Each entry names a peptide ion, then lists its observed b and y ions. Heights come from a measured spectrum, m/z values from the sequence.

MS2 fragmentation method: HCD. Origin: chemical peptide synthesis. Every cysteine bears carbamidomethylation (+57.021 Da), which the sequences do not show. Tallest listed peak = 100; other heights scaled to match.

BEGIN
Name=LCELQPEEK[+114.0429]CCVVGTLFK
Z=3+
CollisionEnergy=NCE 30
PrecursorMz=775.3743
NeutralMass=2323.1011
mass/charge	relative abundance	Ion
147.113	8.0	y1
274.122	32.0	b2
294.181	15.0	y2
403.165	41.0	b3
407.265	7.0	y3
508.313	4.0	y4
516.249	12.0	b4
542.270	1.0	y9^2
565.334	25.0	y5
644.307	7.0	b5
663.339	5.0	y10^2
664.403	18.0	y6
727.860	3.0	y11^2
763.471	8.0	y7
792.381	2.0	y12^2
840.908	100.0	y13^2
904.937	2.0	y14^2
923.502	12.0	y8
961.479	3.0	y15^2
999.445	2.0	b8
1026.000	4.0	y16^2
1083.533	17.0	y9
1106.016	2.0	y17^2
1325.670	4.0	y10
1454.713	3.0	y11
1680.808	7.0	y13
END

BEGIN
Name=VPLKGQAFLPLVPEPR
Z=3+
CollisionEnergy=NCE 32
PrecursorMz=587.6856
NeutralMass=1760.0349
mass/charge	relative abundance	Ion
175.119	3.0	y1
197.128	4.0	b2
249.637	10.0	y4^2
272.172	36.0	y2
299.171	3.0	y5^2
310.213	20.0	b3
347.716	3.0	b7^2
401.214	2.0	y3
404.240	40.0	y7^2
421.250	11.0	b8^2
438.307	2.0	b4
460.782	2.0	y8^2
477.792	5.0	b9^2
498.267	100.0	y4
526.319	9.0	b10^2
582.861	3.0	b11^2
597.336	29.0	y5
623.388	2.0	b6
710.420	15.0	y6
807.472	88.0	y7
831.490	1.0	y15^2
841.493	23.0	b8
920.556	3.0	y8
954.577	23.0	b9
1164.714	2.0	b11
END

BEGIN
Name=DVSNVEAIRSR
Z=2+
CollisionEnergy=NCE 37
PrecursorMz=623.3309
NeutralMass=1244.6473
mass/charge	relative abundance	Ion
175.119	57.0	y1
215.103	67.0	b2
262.151	26.0	y2
301.690	27.0	y5^2
302.135	18.0	b3
366.212	10.0	y6^2
415.746	10.0	y7^2
416.178	8.0	b4
418.252	6.0	y3
472.767	17.0	y8^2
515.246	12.0	b5
516.283	60.0	y9^2
531.336	6.0	y4
565.817	100.0	y10^2
602.373	26.0	y5
731.416	33.0	y6
830.484	14.0	y7
944.527	8.0	y8
984.511	10.0	b9
1031.559	20.0	y9
1071.543	6.0	b10
END

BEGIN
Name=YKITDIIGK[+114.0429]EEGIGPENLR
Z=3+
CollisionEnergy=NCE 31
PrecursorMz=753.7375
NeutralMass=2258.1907
mass/charge	relative abundance	Ion
175.119	10.0	y1
288.203	3.0	y2
292.166	25.0	b2
314.674	5.0	y5^2
343.185	3.0	y6^2
399.727	1.0	y7^2
402.246	5.0	y3
405.250	16.0	b3
506.297	3.0	b4
531.289	2.0	y4
573.830	2.0	b9^2
621.324	11.0	b5
628.341	26.0	y5
638.351	2.0	b10^2
678.349	5.0	y11^2
685.363	100.0	y6
702.872	3.0	b11^2
706.860	13.0	y12^2
731.383	4.0	b12^2
734.408	17.0	b6
763.402	12.0	y13^2
787.925	6.0	b13^2
798.447	13.0	y7
819.944	3.0	y14^2
847.492	19.0	b7
855.468	43.0	y8
877.458	5.0	y15^2
904.514	4.0	b8
927.981	13.0	y16^2
984.511	43.0	y9
986.505	3.0	b17^2
1113.553	22.0	y10
1412.713	9.0	y12
END

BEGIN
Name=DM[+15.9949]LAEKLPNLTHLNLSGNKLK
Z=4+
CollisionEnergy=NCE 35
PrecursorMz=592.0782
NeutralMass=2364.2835
mass/charge	relative abundance	Ion
147.113	19.0	y1
260.197	12.0	y2
263.070	61.0	b2
376.154	14.0	b3
388.292	3.0	y3
447.191	5.0	b4
493.803	4.0	y9^2
516.967	17.0	y14^3
559.356	12.0	y5
562.333	11.0	y10^2
576.233	7.0	b5
597.360	5.0	y16^3
612.857	8.0	y11^2
646.388	25.0	y6
664.053	19.0	y18^3
669.399	8.0	y12^2
690.353	3.0	b12^2
701.748	36.0	y19^3
704.328	3.0	b6
726.420	13.0	y13^2
759.472	11.0	y7
774.946	100.0	y14^2
817.412	6.0	b7
831.489	20.0	y15^2
873.515	21.0	y8
895.536	8.0	y16^2
960.057	3.0	y17^2
986.599	8.0	y9
1123.658	7.0	y10
1224.706	3.0	y11
END

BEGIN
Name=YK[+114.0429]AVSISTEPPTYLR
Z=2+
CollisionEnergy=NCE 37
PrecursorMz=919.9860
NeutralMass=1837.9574
mass/charge	relative abundance	Ion
175.119	13.0	y1
288.203	2.0	y2
406.208	9.0	b2
451.266	4.0	y3
477.246	17.0	b3
552.314	1.0	y4
576.314	3.0	b4
632.333	3.0	y11^2
649.367	5.0	y5
663.346	2.0	b5
746.420	100.0	y6
875.462	4.0	y7
976.510	8.0	y8
1063.542	30.0	y9
1176.626	13.0	y10
1263.658	38.0	y11
1362.726	17.0	y12
1433.763	29.0	y13
END

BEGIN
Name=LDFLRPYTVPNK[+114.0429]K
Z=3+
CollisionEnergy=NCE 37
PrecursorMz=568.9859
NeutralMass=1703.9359
mass/charge	relative abundance	Ion
147.113	7.0	y1
229.118	18.0	b2
300.677	17.0	y4^2
371.716	1.0	b6^2
376.187	5.0	b3
389.251	34.0	y2
453.248	1.0	b7^2
503.294	19.0	y3
503.771	2.0	b8^2
553.306	1.0	b9^2
600.346	100.0	y4
608.844	4.0	y9^2
645.372	9.0	b5
665.385	6.0	y10^2
699.415	5.0	y5
738.920	15.0	y11^2
796.433	13.0	y12^2
800.462	2.0	y6
905.488	5.0	b7
963.526	4.0	y7
1006.536	15.0	b8
1060.579	5.0	y8
1105.604	7.0	b9
END

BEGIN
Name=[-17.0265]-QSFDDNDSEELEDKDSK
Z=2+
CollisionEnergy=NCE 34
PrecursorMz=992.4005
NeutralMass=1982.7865
mass/charge	relative abundance	Ion
147.113	22.0	y1
199.071	5.0	b2
234.145	100.0	y2
346.140	25.0	b3
349.172	59.0	y3
461.167	44.0	b4
477.267	74.0	y4
576.194	27.0	b5
590.272	5.0	y10^2
592.294	73.0	y5
647.786	5.0	y11^2
690.237	12.0	b6
704.807	10.0	y12^2
721.336	54.0	y6
762.321	9.0	y13^2
805.263	31.0	b7
819.834	7.0	y14^2
834.420	56.0	y7
892.296	7.0	b8
963.463	38.0	y8
1021.338	2.0	b9
1092.505	22.0	y9
1179.538	47.0	y10
1263.465	1.0	b11
1294.564	23.0	y11
1408.607	12.0	y12
1523.634	8.0	y13
1638.661	3.0	y14
1750.656	5.0	b15
END

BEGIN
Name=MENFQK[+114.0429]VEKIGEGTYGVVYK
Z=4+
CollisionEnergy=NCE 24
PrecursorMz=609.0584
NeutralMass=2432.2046
mass/charge	relative abundance	Ion
147.113	12.0	y1
261.090	21.0	b2
310.176	21.0	y2
364.703	34.0	y6^2
375.133	12.0	b3
409.245	19.0	y3
415.226	9.0	y7^2
446.703	13.0	b6^2
508.313	10.0	y4
522.202	14.0	b4
565.334	100.0	y5
569.279	13.0	b14^3
593.311	7.0	y11^2
595.324	25.0	y15^3
638.011	7.0	y16^3
650.260	13.0	b5
657.359	9.0	y12^2
681.348	7.0	b10^2
687.033	8.0	y17^3
709.858	5.0	b11^2
721.880	31.0	y13^2
725.048	29.0	y18^3
728.398	68.0	y6
763.040	9.0	b19^3
768.062	15.0	y19^3
771.414	39.0	y14^2
774.380	20.0	b12^2
802.891	18.0	b13^2
853.414	40.0	b14^2
886.467	18.0	y8
963.457	8.0	b16^2
1012.991	7.0	b17^2
1072.531	16.0	y10
END

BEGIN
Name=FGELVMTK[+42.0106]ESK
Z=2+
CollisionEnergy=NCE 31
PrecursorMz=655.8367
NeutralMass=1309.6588
mass/charge	relative abundance	Ion
147.113	3.0	y1
205.097	38.0	b2
234.145	8.0	y2
334.140	66.0	b3
363.187	8.0	y3
383.194	2.0	y6^2
447.224	24.0	b4
533.293	15.0	y4
546.292	5.0	b5
634.341	37.0	y5
765.381	100.0	y6
864.450	81.0	y7
977.534	36.0	y8
1106.576	10.0	y9
1163.598	21.0	y10
END